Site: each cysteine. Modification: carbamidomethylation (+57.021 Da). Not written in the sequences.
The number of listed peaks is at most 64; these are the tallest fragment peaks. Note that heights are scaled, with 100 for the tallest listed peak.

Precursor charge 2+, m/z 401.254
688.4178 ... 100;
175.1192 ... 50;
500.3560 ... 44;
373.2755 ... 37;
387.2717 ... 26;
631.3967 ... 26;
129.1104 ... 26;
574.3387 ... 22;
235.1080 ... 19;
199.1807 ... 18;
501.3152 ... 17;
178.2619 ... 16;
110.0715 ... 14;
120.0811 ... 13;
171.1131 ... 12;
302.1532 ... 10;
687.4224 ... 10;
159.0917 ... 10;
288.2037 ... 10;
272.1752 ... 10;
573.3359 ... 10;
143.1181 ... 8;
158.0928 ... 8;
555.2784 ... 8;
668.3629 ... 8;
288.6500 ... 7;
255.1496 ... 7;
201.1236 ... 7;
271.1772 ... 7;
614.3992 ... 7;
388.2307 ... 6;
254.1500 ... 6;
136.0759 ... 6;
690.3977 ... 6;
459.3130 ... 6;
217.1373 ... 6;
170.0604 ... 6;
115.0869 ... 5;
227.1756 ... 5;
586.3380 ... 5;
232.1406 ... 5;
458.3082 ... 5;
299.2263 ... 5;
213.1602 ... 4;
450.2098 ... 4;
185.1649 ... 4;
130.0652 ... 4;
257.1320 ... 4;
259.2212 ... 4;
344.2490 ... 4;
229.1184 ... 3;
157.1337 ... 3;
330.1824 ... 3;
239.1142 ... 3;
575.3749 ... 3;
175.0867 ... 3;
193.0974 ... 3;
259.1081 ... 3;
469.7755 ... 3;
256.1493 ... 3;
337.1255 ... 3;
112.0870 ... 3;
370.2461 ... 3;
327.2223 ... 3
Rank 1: LGMLVLR
ID confidence: almost certain, 99%
PTMs: none
Calculated monoisotopic mass: 800.4942 Da
Share of listed intensity explained: 44%
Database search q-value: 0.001
Protein match: Probable ABC transporter, ATP-binding protein (RHE_CH01179, Q2KB02)
Location: 425-431
Species: Rhizobium etli
Measured neutral mass: 800.493 Da
Order not fixed by the main ion series: none
Assignments:
688.4178 ... 100 [y6];
175.1192 ... 50 [y1];
500.3560 ... 44 [y4];
373.2755 ... 37 [unassigned];
387.2717 ... 26 [y3];
631.3967 ... 26 [y5];
129.1104 ... 26 [unassigned];
574.3387 ... 22 [unassigned];
235.1080 ... 19 [unassigned];
199.1807 ... 18 [unassigned];
501.3152 ... 17 [unassigned];
178.2619 ... 16 [unassigned];
110.0715 ... 14 [unassigned];
120.0811 ... 13 [unassigned];
171.1131 ... 12 [b2];
302.1532 ... 10 [b3];
687.4224 ... 10 [unassigned];
159.0917 ... 10 [unassigned];
288.2037 ... 10 [y2];
272.1752 ... 10 [unassigned];
573.3359 ... 10 [unassigned];
143.1181 ... 8 [a2];
158.0928 ... 8 [y1-NH3];
555.2784 ... 8 [unassigned];
668.3629 ... 8 [unassigned];
288.6500 ... 7 [unassigned];
255.1496 ... 7 [unassigned];
201.1236 ... 7 [unassigned];
271.1772 ... 7 [y2-NH3];
614.3992 ... 7 [unassigned];
388.2307 ... 6 [unassigned];
254.1500 ... 6 [unassigned];
136.0759 ... 6 [unassigned];
690.3977 ... 6 [unassigned];
459.3130 ... 6 [unassigned];
217.1373 ... 6 [unassigned];
170.0604 ... 6 [unassigned];
115.0869 ... 5 [unassigned];
227.1756 ... 5 [unassigned];
586.3380 ... 5 [unassigned];
232.1406 ... 5 [unassigned];
458.3082 ... 5 [unassigned];
299.2263 ... 5 [unassigned];
213.1602 ... 4 [LV internal];
450.2098 ... 4 [unassigned];
185.1649 ... 4 [LV-CO internal];
130.0652 ... 4 [unassigned];
257.1320 ... 4 [unassigned];
259.2212 ... 4 [unassigned];
344.2490 ... 4 [unassigned];
229.1184 ... 3 [unassigned];
157.1337 ... 3 [unassigned];
330.1824 ... 3 [unassigned];
239.1142 ... 3 [unassigned];
575.3749 ... 3 [unassigned];
175.0867 ... 3 [unassigned];
193.0974 ... 3 [unassigned];
259.1081 ... 3 [unassigned];
469.7755 ... 3 [unassigned];
256.1493 ... 3 [unassigned];
337.1255 ... 3 [unassigned];
112.0870 ... 3 [imm R-NH3];
370.2461 ... 3 [y3-NH3];
327.2223 ... 3 [unassigned]

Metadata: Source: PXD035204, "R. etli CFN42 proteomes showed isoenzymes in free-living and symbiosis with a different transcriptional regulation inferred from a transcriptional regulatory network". Species of origin: Rhizobium etli CFN 42. Experimental condition: strain: CFN42; material: free-living cells; setting: free-living culture; time: 6 h growth; medium: minimal medium with ammonium chloride and succinate. The digesting enzyme was trypsin. Acquisition: HCD on LTQ.